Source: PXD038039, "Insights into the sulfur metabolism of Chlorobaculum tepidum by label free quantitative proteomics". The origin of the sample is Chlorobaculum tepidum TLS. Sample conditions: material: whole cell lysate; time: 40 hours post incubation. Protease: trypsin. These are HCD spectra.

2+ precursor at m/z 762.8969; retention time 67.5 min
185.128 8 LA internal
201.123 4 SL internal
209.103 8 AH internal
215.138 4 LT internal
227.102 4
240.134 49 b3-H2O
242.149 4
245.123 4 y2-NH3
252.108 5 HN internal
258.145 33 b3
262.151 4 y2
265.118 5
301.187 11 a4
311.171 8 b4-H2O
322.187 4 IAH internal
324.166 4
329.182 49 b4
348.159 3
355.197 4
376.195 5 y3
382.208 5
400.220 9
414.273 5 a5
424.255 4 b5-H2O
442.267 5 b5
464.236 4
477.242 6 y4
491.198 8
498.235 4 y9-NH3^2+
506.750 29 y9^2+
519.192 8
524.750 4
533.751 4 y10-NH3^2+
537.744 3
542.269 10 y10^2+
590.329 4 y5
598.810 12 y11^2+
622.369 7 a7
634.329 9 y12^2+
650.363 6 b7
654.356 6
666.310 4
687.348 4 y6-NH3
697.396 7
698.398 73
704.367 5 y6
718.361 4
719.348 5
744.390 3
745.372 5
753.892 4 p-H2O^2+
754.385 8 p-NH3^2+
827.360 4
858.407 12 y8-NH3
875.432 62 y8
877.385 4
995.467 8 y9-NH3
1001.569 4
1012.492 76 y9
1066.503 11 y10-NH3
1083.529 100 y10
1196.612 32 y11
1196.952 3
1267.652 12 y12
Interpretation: GSLAIAHNGNLTNSR
Confidence: 99%
Modifications: none; Formula: C62H105N23O22; Calculated monoisotopic mass: 1523.7805 Da; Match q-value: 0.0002; From protein: Amidophosphoribosyltransferase (purF, Q8KFL3); Protein positions: 103-117; Specificity: one end was not made by the enzyme; Order taken from the database: G1-L3, N8-G9, S14-R15